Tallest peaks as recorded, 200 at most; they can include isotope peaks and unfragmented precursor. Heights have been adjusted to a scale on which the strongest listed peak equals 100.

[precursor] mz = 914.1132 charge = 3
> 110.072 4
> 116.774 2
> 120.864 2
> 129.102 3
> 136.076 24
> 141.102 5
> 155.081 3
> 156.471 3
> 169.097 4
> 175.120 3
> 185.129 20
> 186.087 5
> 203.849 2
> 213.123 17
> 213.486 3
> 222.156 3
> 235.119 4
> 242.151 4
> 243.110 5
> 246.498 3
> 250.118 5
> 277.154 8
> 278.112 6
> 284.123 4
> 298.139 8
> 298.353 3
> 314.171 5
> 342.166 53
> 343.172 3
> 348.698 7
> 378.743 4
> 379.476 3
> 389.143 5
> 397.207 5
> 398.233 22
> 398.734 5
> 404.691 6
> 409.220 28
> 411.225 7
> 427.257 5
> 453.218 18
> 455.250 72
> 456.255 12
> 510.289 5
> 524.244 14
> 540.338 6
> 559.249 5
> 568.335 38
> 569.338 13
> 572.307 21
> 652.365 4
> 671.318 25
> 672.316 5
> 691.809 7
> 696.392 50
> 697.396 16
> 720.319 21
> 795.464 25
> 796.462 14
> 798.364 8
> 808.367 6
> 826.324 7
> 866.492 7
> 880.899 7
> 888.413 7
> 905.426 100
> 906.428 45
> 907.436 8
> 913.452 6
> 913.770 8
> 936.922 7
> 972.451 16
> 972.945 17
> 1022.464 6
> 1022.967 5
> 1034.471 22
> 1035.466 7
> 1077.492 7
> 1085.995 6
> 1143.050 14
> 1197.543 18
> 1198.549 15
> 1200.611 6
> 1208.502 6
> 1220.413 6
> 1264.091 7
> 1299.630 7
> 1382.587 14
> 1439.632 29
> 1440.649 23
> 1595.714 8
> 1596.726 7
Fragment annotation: 110.072 is imm(H), 136.076 is imm(Y), 175.120 is y1, 186.087 is internal-AN, 235.119 is internal-PH, 242.151 is internal-LQ, 243.110 is internal-GGQ, 250.118 is internal-NY-CO, 278.112 is internal-NY, 314.171 is internal-AEL, 404.691 is y6++, 409.220 is y3, 427.257 is internal-AELL, 453.218 is y7++, 524.244 is y4, 671.318 is y5, 672.316 is y5 13C, 691.809 is y11++, 720.319 is y12++, 798.364 is y14++, 808.367 is y6, 888.413 is y7-NH3, 905.426 is y7, 906.428 is y7 13C, 907.436 is y7 13C2, 936.922 is y16++, 972.451 is y17++, 972.945 is y17++ 13C, 1034.471 is y8, 1035.466 is y8 13C, 1077.492 is y19-NH3++, 1085.995 is y19++, 1197.543 is y9, 1198.549 is y9 13C, 1382.587 is y11, 1439.632 is y12, 1595.714 is y14, 1596.726 is y14 13C
Best candidate: [+42.0106]-TAELLQVANYGVGGQYEPHFDFSR (90%)
Elemental formula: C124H178N32O39 | Calculated monoisotopic mass: 2739.2929 Da | Explained intensity: 47% | Bond coverage: 14 of 23 | Residues the ladder does not order: T1-L5, Q6-V7, N9-Y10, G11-V12, G14-Q15, F22-S23

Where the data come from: The sample under study is from Homo sapiens. The digesting enzyme was trypsin. Fragmentation mode: HCD.